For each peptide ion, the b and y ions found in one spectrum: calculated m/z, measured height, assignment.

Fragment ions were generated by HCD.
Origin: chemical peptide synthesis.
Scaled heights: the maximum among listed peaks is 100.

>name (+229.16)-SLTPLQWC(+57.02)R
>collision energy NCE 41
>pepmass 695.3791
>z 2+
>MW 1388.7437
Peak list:
peak_mz=175.119 y=56 assignment=y1
peak_mz=317.202 y=58 assignment=b1
peak_mz=325.147 y=2 assignment=y4++
peak_mz=335.150 y=12 assignment=y2
peak_mz=430.286 y=51 assignment=b2
peak_mz=521.229 y=13 assignment=y3
peak_mz=531.334 y=100 assignment=b3
peak_mz=628.387 y=4 assignment=b4
peak_mz=649.287 y=7 assignment=y4
peak_mz=741.471 y=38 assignment=b5
peak_mz=762.372 y=5 assignment=y5
peak_mz=859.424 y=49 assignment=y6
peak_mz=869.529 y=36 assignment=b6
peak_mz=960.472 y=13 assignment=y7
peak_mz=1073.556 y=13 assignment=y8

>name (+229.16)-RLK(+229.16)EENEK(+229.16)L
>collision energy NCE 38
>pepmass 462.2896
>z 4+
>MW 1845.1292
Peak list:
peak_mz=132.102 y=33 assignment=y1
peak_mz=193.639 y=14 assignment=b1++
peak_mz=329.223 y=67 assignment=b4+++
peak_mz=372.238 y=58 assignment=b5+++
peak_mz=410.252 y=39 assignment=b6+++
peak_mz=453.266 y=47 assignment=b7+++
peak_mz=489.360 y=100 assignment=y2
peak_mz=499.355 y=11 assignment=b2
peak_mz=557.853 y=22 assignment=b5++
peak_mz=572.352 y=11 assignment=b8+++
peak_mz=614.874 y=33 assignment=b6++
peak_mz=618.402 y=31 assignment=y3
peak_mz=679.396 y=33 assignment=b7++
peak_mz=732.445 y=28 assignment=y4
peak_mz=861.488 y=22 assignment=y5

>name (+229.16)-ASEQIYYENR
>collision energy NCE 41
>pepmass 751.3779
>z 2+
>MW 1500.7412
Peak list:
peak_mz=175.119 y=58 assignment=y1
peak_mz=289.162 y=50 assignment=y2
peak_mz=301.207 y=25 assignment=b1
peak_mz=388.239 y=13 assignment=b2
peak_mz=517.282 y=42 assignment=b3
peak_mz=581.268 y=10 assignment=y4
peak_mz=645.341 y=100 assignment=b4
peak_mz=744.331 y=8 assignment=y5
peak_mz=758.425 y=50 assignment=b5
peak_mz=857.415 y=9 assignment=y6
peak_mz=921.488 y=20 assignment=b6
peak_mz=985.474 y=12 assignment=y7
peak_mz=1084.551 y=4 assignment=b7
peak_mz=1114.516 y=4 assignment=y8
peak_mz=1201.548 y=9 assignment=y9
peak_mz=1327.637 y=10 assignment=b9

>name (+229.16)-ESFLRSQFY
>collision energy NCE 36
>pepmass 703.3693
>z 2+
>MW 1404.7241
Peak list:
peak_mz=182.081 y=20 assignment=y1
peak_mz=329.150 y=24 assignment=y2
peak_mz=359.213 y=35 assignment=b1
peak_mz=431.753 y=28 assignment=b5++
peak_mz=446.245 y=24 assignment=b2
peak_mz=457.208 y=4 assignment=y3
peak_mz=475.269 y=7 assignment=b6++
peak_mz=539.298 y=23 assignment=b7++
peak_mz=593.313 y=100 assignment=b3
peak_mz=612.832 y=17 assignment=b8++
peak_mz=700.341 y=9 assignment=y5
peak_mz=706.397 y=63 assignment=b4
peak_mz=813.425 y=9 assignment=y6
peak_mz=949.530 y=14 assignment=b6
peak_mz=960.494 y=15 assignment=y7
peak_mz=1047.526 y=57 assignment=y8

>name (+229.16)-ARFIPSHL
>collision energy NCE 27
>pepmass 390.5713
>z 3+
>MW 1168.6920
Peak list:
peak_mz=132.102 y=8 assignment=y1
peak_mz=229.158 y=5 assignment=b2++
peak_mz=269.161 y=6 assignment=y2
peak_mz=302.692 y=2 assignment=b3++
peak_mz=356.193 y=1 assignment=y3
peak_mz=359.234 y=9 assignment=b4++
peak_mz=407.760 y=9 assignment=b5++
peak_mz=451.276 y=100 assignment=b6++
peak_mz=453.246 y=6 assignment=y4
peak_mz=519.806 y=27 assignment=b7++
peak_mz=717.461 y=2 assignment=b4
peak_mz=901.546 y=4 assignment=b6

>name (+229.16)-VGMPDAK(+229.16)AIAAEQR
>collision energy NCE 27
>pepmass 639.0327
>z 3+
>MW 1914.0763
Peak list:
peak_mz=303.178 y=40 assignment=y2
peak_mz=593.859 y=100 assignment=y9++
peak_mz=729.380 y=40 assignment=b5
peak_mz=806.960 y=40 assignment=b12++

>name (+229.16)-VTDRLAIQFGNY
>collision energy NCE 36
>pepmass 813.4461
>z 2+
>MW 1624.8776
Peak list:
peak_mz=182.081 y=16 assignment=y1
peak_mz=296.124 y=14 assignment=y2
peak_mz=329.239 y=33 assignment=b1
peak_mz=353.146 y=5 assignment=y3
peak_mz=430.286 y=10 assignment=b2
peak_mz=443.271 y=28 assignment=b6++
peak_mz=499.813 y=23 assignment=b7++
peak_mz=500.214 y=8 assignment=y4
peak_mz=545.313 y=73 assignment=b3
peak_mz=563.843 y=100 assignment=b8++
peak_mz=628.273 y=4 assignment=y5
peak_mz=637.377 y=37 assignment=b9++
peak_mz=665.888 y=59 assignment=b10++
peak_mz=701.414 y=19 assignment=b4
peak_mz=722.909 y=69 assignment=b11++
peak_mz=814.498 y=10 assignment=b5
peak_mz=885.536 y=23 assignment=b6
peak_mz=998.620 y=30 assignment=b7
peak_mz=1081.579 y=61 assignment=y9
peak_mz=1126.678 y=31 assignment=b8
peak_mz=1196.606 y=7 assignment=y10
peak_mz=1273.747 y=6 assignment=b9
peak_mz=1297.654 y=37 assignment=y11
peak_mz=1330.768 y=11 assignment=b10

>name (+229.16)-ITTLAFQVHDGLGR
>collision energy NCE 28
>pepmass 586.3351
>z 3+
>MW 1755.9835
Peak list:
peak_mz=175.119 y=4 assignment=y1
peak_mz=232.140 y=5 assignment=y2
peak_mz=327.670 y=57 assignment=y6++
peak_mz=343.254 y=4 assignment=b1
peak_mz=345.224 y=2 assignment=y3
peak_mz=377.204 y=21 assignment=y7++
peak_mz=402.246 y=32 assignment=y4
peak_mz=441.233 y=9 assignment=y8++
peak_mz=444.302 y=2 assignment=b2
peak_mz=514.767 y=25 assignment=y9++
peak_mz=517.273 y=47 assignment=y5
peak_mz=545.350 y=12 assignment=b3
peak_mz=550.286 y=6 assignment=y10++
peak_mz=620.866 y=20 assignment=b9++
peak_mz=654.332 y=99 assignment=y6
peak_mz=658.434 y=33 assignment=b4
peak_mz=678.380 y=22 assignment=b10++
peak_mz=706.890 y=4 assignment=b11++
peak_mz=707.875 y=6 assignment=y13++
peak_mz=729.471 y=100 assignment=b5
peak_mz=753.400 y=49 assignment=y7
peak_mz=763.432 y=5 assignment=b12++
peak_mz=791.943 y=4 assignment=b13++
peak_mz=876.539 y=28 assignment=b6
peak_mz=881.459 y=18 assignment=y8
peak_mz=1004.598 y=23 assignment=b7
peak_mz=1028.527 y=7 assignment=y9
peak_mz=1099.564 y=3 assignment=y10
peak_mz=1103.666 y=20 assignment=b8

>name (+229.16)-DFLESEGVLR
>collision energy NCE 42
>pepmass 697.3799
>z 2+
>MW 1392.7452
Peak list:
peak_mz=175.119 y=100 assignment=y1
peak_mz=288.203 y=10 assignment=y2
peak_mz=345.197 y=64 assignment=b1
peak_mz=387.271 y=2 assignment=y3
peak_mz=444.293 y=38 assignment=y4
peak_mz=492.266 y=28 assignment=b2
peak_mz=573.336 y=3 assignment=y5
peak_mz=605.350 y=19 assignment=b3
peak_mz=660.367 y=17 assignment=y6
peak_mz=734.392 y=23 assignment=b4
peak_mz=789.410 y=6 assignment=y7
peak_mz=821.424 y=10 assignment=b5
peak_mz=902.494 y=6 assignment=y8
peak_mz=950.467 y=9 assignment=b6
peak_mz=1007.488 y=25 assignment=b7
peak_mz=1049.563 y=19 assignment=y9
peak_mz=1106.557 y=4 assignment=b8

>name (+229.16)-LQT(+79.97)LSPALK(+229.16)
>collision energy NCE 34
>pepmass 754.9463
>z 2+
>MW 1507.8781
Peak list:
peak_mz=343.254 y=56 assignment=b1
peak_mz=376.276 y=61 assignment=y1
peak_mz=471.313 y=45 assignment=b2
peak_mz=489.360 y=18 assignment=y2
peak_mz=560.397 y=5 assignment=y3
peak_mz=657.450 y=100 assignment=y4
peak_mz=744.482 y=66 assignment=y5
peak_mz=852.443 y=4 assignment=b5
peak_mz=857.566 y=43 assignment=y6
peak_mz=1020.533 y=3 assignment=b7
peak_mz=1133.617 y=2 assignment=b8
peak_mz=1166.638 y=3 assignment=y8

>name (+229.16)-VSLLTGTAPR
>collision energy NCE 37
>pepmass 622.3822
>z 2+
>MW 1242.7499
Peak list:
peak_mz=175.119 y=14 assignment=y1
peak_mz=272.172 y=21 assignment=y2
peak_mz=329.239 y=36 assignment=b1
peak_mz=343.209 y=7 assignment=y3
peak_mz=416.271 y=27 assignment=b2
peak_mz=444.257 y=4 assignment=y4
peak_mz=501.278 y=11 assignment=y5
peak_mz=529.355 y=40 assignment=b3
peak_mz=602.326 y=20 assignment=y6
peak_mz=642.439 y=52 assignment=b4
peak_mz=715.410 y=22 assignment=y7
peak_mz=743.486 y=21 assignment=b5
peak_mz=800.508 y=26 assignment=b6
peak_mz=828.494 y=18 assignment=y8
peak_mz=901.556 y=40 assignment=b7
peak_mz=915.526 y=100 assignment=y9
peak_mz=972.593 y=23 assignment=b8

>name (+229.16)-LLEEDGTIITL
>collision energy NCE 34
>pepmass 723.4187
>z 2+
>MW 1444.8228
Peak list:
peak_mz=132.102 y=7 assignment=y1
peak_mz=233.150 y=64 assignment=y2
peak_mz=343.254 y=10 assignment=b1
peak_mz=346.234 y=7 assignment=y3
peak_mz=456.338 y=11 assignment=b2
peak_mz=585.381 y=18 assignment=b3
peak_mz=829.450 y=23 assignment=b5
peak_mz=886.472 y=17 assignment=b6
peak_mz=987.520 y=100 assignment=b7
peak_mz=1100.604 y=52 assignment=b8
peak_mz=1213.688 y=13 assignment=b9

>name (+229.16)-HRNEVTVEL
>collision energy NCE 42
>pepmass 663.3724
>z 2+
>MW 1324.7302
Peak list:
peak_mz=132.102 y=13 assignment=y1
peak_mz=261.145 y=4 assignment=y2
peak_mz=367.229 y=12 assignment=b1
peak_mz=383.712 y=100 assignment=b4++
peak_mz=433.246 y=35 assignment=b5++
peak_mz=461.261 y=8 assignment=y4
peak_mz=483.770 y=79 assignment=b6++
peak_mz=523.330 y=7 assignment=b2
peak_mz=533.304 y=20 assignment=b7++
peak_mz=597.825 y=19 assignment=b8++
peak_mz=637.373 y=3 assignment=b3
peak_mz=766.416 y=21 assignment=b4
peak_mz=865.484 y=9 assignment=b5
peak_mz=959.516 y=4 assignment=y8
peak_mz=966.532 y=12 assignment=b6
peak_mz=1065.600 y=3 assignment=b7

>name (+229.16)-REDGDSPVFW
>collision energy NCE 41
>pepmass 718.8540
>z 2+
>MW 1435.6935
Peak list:
peak_mz=205.097 y=69 assignment=y1
peak_mz=352.166 y=22 assignment=y2
peak_mz=386.271 y=10 assignment=b1
peak_mz=401.698 y=100 assignment=b5++
peak_mz=445.214 y=38 assignment=b6++
peak_mz=493.741 y=61 assignment=b7++
peak_mz=515.314 y=9 assignment=b2
peak_mz=543.275 y=18 assignment=b8++
peak_mz=630.341 y=37 assignment=b3
peak_mz=687.362 y=10 assignment=b4
peak_mz=802.389 y=98 assignment=b5
peak_mz=889.421 y=30 assignment=b6
peak_mz=986.474 y=14 assignment=b7
peak_mz=1085.542 y=16 assignment=b8